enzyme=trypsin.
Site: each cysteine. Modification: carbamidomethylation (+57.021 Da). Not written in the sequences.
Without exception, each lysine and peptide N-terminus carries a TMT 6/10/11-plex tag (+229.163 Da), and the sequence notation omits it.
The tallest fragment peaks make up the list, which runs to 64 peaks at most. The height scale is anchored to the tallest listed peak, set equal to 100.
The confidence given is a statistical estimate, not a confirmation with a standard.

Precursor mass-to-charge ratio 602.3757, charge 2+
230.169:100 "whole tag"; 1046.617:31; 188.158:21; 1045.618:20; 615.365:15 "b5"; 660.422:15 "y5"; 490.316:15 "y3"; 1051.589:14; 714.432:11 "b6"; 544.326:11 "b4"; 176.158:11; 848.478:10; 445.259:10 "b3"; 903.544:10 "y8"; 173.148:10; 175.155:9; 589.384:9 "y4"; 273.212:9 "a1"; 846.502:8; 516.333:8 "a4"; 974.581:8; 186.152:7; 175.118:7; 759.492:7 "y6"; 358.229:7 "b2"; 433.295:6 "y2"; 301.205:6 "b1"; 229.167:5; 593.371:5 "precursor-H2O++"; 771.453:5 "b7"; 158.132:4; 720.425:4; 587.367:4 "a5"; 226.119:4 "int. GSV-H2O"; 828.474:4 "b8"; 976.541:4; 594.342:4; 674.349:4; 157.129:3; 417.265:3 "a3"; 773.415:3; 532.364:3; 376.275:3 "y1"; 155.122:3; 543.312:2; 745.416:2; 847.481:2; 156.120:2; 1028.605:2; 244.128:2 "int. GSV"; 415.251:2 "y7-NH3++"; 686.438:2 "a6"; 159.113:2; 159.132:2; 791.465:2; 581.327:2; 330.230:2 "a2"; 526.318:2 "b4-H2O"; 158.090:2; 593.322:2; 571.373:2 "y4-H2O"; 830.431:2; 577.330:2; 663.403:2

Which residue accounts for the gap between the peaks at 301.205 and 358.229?
With a residue mass of 57.021, glycine (G) matches the gap of 57.024.

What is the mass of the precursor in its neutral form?
The value is 1202.737 Da, the product of (m/z − 1.00728) and 2.

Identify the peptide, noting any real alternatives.
#1 AGSVAVGGK - near certain

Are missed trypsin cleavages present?
Zero.

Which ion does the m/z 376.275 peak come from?
m/z: 376.275 | Ion: y1 | Description: the last residue (K), charge 1+

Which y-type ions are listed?
y1, y2, y3, y4, y5, y6 and y8.